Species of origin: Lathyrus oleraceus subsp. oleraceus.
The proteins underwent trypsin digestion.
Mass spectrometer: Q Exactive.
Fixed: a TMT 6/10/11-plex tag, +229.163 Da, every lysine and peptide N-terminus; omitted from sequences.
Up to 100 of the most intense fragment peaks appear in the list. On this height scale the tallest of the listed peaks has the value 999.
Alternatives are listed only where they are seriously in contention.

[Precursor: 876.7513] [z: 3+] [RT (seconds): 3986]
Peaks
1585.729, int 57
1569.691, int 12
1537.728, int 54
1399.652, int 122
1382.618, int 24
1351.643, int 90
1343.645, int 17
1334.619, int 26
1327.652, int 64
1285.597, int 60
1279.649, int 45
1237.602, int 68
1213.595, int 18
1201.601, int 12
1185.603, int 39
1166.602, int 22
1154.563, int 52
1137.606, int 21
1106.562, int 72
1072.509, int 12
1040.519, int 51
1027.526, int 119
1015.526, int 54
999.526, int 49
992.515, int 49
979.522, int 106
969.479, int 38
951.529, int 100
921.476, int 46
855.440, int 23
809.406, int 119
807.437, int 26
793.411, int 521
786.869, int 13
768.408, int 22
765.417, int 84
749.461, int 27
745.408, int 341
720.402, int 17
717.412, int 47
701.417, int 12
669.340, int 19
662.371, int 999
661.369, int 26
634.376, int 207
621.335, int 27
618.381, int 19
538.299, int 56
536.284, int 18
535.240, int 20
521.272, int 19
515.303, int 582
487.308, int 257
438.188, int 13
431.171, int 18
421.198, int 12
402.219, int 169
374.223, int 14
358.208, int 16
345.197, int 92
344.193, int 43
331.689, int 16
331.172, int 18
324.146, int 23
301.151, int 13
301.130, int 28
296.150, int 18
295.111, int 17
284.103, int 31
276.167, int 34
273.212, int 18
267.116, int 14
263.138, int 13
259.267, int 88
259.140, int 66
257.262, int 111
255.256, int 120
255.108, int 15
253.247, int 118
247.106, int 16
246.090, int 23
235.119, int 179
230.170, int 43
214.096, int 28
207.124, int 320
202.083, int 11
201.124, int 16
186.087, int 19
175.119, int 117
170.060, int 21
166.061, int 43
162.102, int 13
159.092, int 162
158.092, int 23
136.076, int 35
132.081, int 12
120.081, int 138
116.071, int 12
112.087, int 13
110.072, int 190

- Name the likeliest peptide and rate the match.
    DGIFM(+15.99)PHWNMNANSVMYVTR 85%
  DGIFMPHWNM(+15.99)NANSVMYVTR 10%

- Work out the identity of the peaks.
    110.072 Imm-H
  112.087 Imm-R-NH3
  120.081 Imm-F
  136.076 Imm-Y
  158.092 y1-NH3
  159.092 Imm-W
  175.119 y1
  186.087 internal-NA
  201.124 internal-VT
  202.083 internal-NS
  207.124 internal-PH-CO
  230.170 intact tag
  235.119 internal-PH
  246.090 internal-NM
  259.140 y2-NH3
  263.138 internal-YV
  267.116 internal-FM(+15.99)-CO
  276.167 y2
  295.111 internal-FM(+15.99)
  296.150 internal-HW-CO
  301.130 internal-WN
  301.151 internal-NSV
  324.146 internal-HW
  345.197 b1
  358.208 y3-NH3
  374.223 a2
  402.219 b2
  421.198 internal-PHW
  431.171 internal-NMNA
  438.188 internal-HWN
  487.308 a3
  515.303 b3
  521.272 y4-NH3
  535.240 internal-PHWN
  538.299 y4
  634.376 a4
  662.371 b4
  669.340 y5
  745.408 b5-CH4SO
  768.408 y6
  809.406 b5
  855.440 y7
  969.479 y8
  979.522 b7-CH4SO
  1040.519 y9
  1154.563 y10
  1279.649 b9-CH4SO
  1285.597 y11
  1343.645 b9
  1382.618 y12-NH3
  1399.652 y12
  1585.729 y13

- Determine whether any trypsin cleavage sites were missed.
  No site was missed.

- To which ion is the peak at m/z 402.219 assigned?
  m/z 402.219 is identified as b2, representing the first 2 residues (DG), charge 1+.

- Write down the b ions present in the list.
  b1, b2, b3, b4, b5 and b9.